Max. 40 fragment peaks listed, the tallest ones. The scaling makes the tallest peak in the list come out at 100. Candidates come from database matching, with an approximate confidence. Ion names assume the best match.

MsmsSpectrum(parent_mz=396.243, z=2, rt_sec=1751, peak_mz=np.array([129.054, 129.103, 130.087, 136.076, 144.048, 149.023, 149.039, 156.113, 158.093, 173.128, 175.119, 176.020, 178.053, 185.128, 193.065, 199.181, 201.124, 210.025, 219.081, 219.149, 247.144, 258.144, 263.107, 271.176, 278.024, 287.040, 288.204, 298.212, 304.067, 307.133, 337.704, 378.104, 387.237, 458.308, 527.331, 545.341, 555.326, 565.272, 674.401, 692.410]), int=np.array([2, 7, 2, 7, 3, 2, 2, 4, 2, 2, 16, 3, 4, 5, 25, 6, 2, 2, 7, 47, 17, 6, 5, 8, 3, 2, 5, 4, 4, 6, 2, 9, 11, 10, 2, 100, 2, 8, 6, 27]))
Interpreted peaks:
175.119: y(1)+
288.204: y(2)+
458.308: y(4)+
545.341: y(5)+
692.410: y(6)+
247.144: b(2)+
158.093: y(1)-NH3+
271.176: y(2)-NH3+
527.331: y(5)-H2O+
674.401: y(6)-H2O+
337.704: y(6)-H2O++
219.149: a(2)+
387.237: parent-H2O++
258.144: internal SGI
Match: VFSGIIR (prob. 99%)
Formula: C37H62N10O9 | Calculated monoisotopic mass: 790.4701 Da | Intensity explained: 67% | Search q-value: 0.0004 | Source protein: Elongation factor 2 (efbA, P15112) | Location: 398-404 | Species: Dictyostelium discoideum | Residues the ladder does not order: G4-I5

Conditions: Taxonomy: Dictyostelium discoideum. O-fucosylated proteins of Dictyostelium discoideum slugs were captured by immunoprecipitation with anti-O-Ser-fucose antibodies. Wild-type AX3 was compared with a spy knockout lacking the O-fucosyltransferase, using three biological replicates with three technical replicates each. Anti-FOS antibody bead immunoprecipitation from CHAPS lysate, elution with methylfucoside in urea, reduction, alkylation, LysC/trypsin digestion, C18 cleanup; nanoLC 75 min gradient, Q Exactive Plus, stepped HCD, top 20. Sample conditions: strain: AX3; genotype: wild type; treatment: immunoprecipitation with anti-O-Ser-fucose antibody; extract: anti-FOS immunoprecipitate. Proteins were proteolysed with trypsin. Fragmentation by HCD; spectra measured on Q Exactive Plus.